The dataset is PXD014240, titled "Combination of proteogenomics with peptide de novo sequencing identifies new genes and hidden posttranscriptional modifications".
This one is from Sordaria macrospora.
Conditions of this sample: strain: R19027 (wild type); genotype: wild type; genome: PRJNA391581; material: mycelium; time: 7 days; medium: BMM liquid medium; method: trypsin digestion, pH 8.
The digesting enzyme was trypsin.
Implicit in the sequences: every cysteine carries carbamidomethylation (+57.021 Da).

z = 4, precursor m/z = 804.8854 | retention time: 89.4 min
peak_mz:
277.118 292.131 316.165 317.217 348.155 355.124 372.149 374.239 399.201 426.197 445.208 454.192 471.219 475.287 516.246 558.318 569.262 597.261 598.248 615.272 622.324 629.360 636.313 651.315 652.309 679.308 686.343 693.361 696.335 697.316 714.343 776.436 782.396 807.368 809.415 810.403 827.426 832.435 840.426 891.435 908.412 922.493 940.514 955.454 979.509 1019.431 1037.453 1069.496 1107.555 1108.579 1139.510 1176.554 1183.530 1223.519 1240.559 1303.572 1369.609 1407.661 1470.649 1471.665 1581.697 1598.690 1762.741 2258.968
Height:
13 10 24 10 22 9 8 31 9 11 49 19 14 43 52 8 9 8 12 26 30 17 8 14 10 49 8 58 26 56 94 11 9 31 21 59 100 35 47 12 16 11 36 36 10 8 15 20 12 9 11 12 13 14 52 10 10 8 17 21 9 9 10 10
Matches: {"QENVSGVLLPAFEAYQTEGNNDFAM[Oxidation]TGLGK": "99%"}
Modified residues: oxidation on M25
Chemical formula: C140H214N36O49S
Monoisotopic mass: 3215.5081 Da
Intensity explained: 78%
Bond coverage: 18 of 29
Source protein: Vacuolar ATP synthase subunit D (SMACR_03798, A0A8S9A0P1)
Location: 73-102
Species: Sordaria macrospora
Precursor neutral mass: 3215.512 Da
Fragment ions: 277.118 (internal FE), 292.131 (internal YQ), 316.165 (internal PAF), 317.217 (y3), 348.155 (internal AFE), 355.124 (b3-NH3), 372.149 (b3), 374.239 (y4), 445.208 (internal PAFE), 454.192 (b4-NH3), 471.219 (b4), 475.287 (y5), 516.246 (internal PAFEA), 597.261 (b6-H2O), 598.248 (b6-NH3), 615.272 (b6), 622.324 (y6), 629.360 (y7-CH4SO), 679.308 (internal PAFEAY), 686.343 (a7), 693.361 (y7), 696.335 (b7-H2O), 697.316 (b7-NH3), 714.343 (b7), 809.415 (b8-H2O), 810.403 (b8-NH3), 827.426 (b8), 840.426 (y8), 922.493 (b9-H2O), 940.514 (b9), 955.454 (y9), 1069.496 (y10), 1183.530 (y11), 1240.559 (y12), 1369.609 (y13), 1470.649 (y14), 1471.665 (y14 M+1), 1581.697 (y15-NH3)